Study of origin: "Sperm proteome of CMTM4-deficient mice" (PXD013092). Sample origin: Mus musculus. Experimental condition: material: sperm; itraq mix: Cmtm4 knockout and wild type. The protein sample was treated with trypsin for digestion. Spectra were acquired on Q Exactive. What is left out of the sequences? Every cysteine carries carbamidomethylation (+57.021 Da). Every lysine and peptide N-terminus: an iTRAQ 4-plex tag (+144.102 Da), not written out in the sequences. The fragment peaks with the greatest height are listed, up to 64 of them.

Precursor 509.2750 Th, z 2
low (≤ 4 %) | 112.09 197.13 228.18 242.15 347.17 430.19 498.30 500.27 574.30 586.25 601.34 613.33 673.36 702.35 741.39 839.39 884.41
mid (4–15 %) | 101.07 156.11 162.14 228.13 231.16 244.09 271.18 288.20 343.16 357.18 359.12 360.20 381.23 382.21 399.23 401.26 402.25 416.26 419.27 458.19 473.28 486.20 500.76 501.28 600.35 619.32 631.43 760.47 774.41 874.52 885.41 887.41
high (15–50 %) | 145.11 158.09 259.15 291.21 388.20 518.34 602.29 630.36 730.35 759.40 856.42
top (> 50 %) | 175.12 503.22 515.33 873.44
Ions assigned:
m/z 175.12: y1
m/z 288.20: y2
m/z 416.26: y3
m/z 515.33: y4
m/z 630.36: y5
m/z 759.40: y6
m/z 259.15: b1
m/z 388.20: b2
m/z 503.22: b3
m/z 602.29: b4
m/z 730.35: b5
m/z 158.09: y1-NH3
m/z 271.18: y2-NH3
m/z 399.23: y3-NH3
m/z 498.30: y4-NH3
m/z 613.33: y5-NH3
m/z 741.39: y6-H2O
m/z 486.20: b3-NH3
m/z 231.16: a1
m/z 360.20: a2
m/z 574.30: a4
m/z 702.35: a5
m/z 500.27: parent-H2O^2
m/z 500.76: parent-NH3^2
m/z 228.13: int VQ
m/z 242.15: int QL
m/z 343.16: int DVQ
m/z 101.07: imm Q
m/z 112.09: imm R-NH3
m/z 145.11: cleaved tag
Interpretation: NEDVQLR
ID confidence: 0.99
Modifications: only the fixed ones
Calculated monoisotopic mass: 1016.5373 Da
Share of listed intensity explained: 57%
Order not fixed by the main ion series: none